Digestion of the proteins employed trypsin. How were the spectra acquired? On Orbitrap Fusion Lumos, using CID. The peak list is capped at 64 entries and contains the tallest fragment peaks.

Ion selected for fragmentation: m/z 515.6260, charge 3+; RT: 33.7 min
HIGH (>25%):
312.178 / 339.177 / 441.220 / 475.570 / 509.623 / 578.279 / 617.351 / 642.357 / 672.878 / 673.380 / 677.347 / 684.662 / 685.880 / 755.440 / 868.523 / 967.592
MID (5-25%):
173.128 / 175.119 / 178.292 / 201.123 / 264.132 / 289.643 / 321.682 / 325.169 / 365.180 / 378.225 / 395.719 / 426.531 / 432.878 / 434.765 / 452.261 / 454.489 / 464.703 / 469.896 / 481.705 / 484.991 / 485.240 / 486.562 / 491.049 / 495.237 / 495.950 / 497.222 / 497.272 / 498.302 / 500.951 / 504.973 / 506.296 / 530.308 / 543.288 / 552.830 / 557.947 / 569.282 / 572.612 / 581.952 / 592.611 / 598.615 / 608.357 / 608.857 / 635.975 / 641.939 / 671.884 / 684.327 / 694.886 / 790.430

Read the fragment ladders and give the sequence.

The precursor appears at m/z 515.6260 with charge 3+; its neutral mass is 1543.856 Da.

The y ladder begins at 19.018 (water plus a proton) and is read from the C-terminus:
y1 175.119: +156.101 = R
y2 312.178: +137.059 = H
y3 441.220: +129.042 = E
y4 578.279: +137.059 = H
y5 677.347: +99.068 = V
y6 790.430: +113.083 = L/I
What is left from the last y ion to MH+: 754.43 = a gap (residues unknown)

b ladder from the N-terminus, baseline proton = 1.007:
b(n) 543.288: +542.281 = a gap (residues unknown)
b(n) 642.357: +99.069 = V
b(n) 755.440: +113.083 = L/I
b(n) 868.523: +113.083 = L/I
b(n) 967.592: +99.069 = V

From these steps alone: (542.281 Da)VLLVHEHR. Each L may be isoleucine.

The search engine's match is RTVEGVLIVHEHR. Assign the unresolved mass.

542.281: RTVEG, 542.281 by calculation
Its calculated mass is 1543.858 Da, and the precursor gives 1543.856.

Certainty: 99%
Peak labels: {"175.12": "y1+", "312.18": "y2+", "441.22": "y3+", "578.28": "y4+", "289.64": "y4++", "677.35": "y5+", "339.18": "y5++", "790.43": "y6+", "395.72": "y6++", "452.26": "y7++", "530.31": "y9++", "694.89": "y12++", "543.29": "b5+", "642.36": "b6+", "321.68": "b6++", "755.44": "b7+", "378.23": "b7++", "868.52": "b8+", "434.77": "b8++", "967.59": "b9+", "552.83": "b10++", "617.35": "b11++", "685.88": "b12++", "509.62": "parent-H2O+++", "173.13": "internal TV-CO", "201.12": "internal TV"}